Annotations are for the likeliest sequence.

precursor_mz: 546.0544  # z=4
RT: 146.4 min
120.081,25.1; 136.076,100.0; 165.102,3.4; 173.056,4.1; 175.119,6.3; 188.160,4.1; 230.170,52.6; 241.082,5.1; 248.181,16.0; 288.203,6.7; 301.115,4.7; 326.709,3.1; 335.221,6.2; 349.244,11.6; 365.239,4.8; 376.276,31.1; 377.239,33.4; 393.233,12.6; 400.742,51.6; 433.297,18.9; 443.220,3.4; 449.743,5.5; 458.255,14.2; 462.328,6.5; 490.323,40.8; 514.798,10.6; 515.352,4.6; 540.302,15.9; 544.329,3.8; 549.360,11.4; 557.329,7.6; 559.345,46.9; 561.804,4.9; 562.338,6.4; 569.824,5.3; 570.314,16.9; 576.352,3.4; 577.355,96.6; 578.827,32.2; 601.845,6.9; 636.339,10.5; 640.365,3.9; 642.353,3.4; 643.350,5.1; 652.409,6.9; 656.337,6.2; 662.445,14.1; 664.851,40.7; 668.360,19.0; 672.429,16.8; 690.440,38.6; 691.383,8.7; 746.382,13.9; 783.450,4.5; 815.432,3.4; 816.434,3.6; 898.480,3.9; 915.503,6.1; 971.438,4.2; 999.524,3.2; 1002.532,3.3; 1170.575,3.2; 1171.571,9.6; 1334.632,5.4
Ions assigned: 120.081 (imm F), 136.076 (imm Y), 173.056 (int GD), 230.170 (intact tag), 301.115 (int GDQ), 326.709 (y3-NH3^2), 335.221 (y3^2), 349.244 (a1), 376.276 (y1), 377.239 (b1), 400.742 (y4^2), 449.743 (y5-NH3^2), 458.255 (y5^2), 462.328 (a2), 490.323 (b2), 514.798 (y6^2), 515.352 (y2-NH3), 549.360 (a3), 559.345 (b3-H2O), 569.824 (y7-H2O^2), 570.314 (y7-NH3^2), 577.355 (b3), 578.827 (y7^2), 636.339 (y8^2), 652.409 (y3-NH3), 656.337 (y9-NH3^2), 662.445 (a4), 664.851 (y9^2), 672.429 (b4-H2O), 690.440 (b4), 746.382 (y10^2), 783.450 (y4-NH3), 898.480 (y5-NH3), 915.503 (y5)
Putative peptide: [TMT6plex]-FLSLYGDQIDMHRK[TMT6plex] - high
Mods: a TMT 6/10/11-plex tag on the N-terminus and a TMT 6/10/11-plex tag on K14; Monoisotopic mass: 2180.1818 Da; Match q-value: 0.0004; Precursor neutral mass: 2180.188 Da; Order not shown by the fragments: H12-R13
Probably co-isolated: [TMT6plex]-YFQFQEEGK[TMT6plex], charge 3, m/z 545.29; its peaks: 433.297 (y2), 540.302 (b2), 562.338 (y3), 668.360 (b3), 691.383 (y4), 815.432 (b4)

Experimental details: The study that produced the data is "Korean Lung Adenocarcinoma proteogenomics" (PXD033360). In terms of species, the sample is from Homo sapiens. Conditions of this sample: material: lung tissue; clinical group: never-smoker lung adenocarcinoma without EGFR or ALK alteration; extract: tryptic peptides, high-pH reversed-phase fraction, global proteome; fraction: 22. The proteins had been digested by trypsin. Setup: Q Exactive, HCD.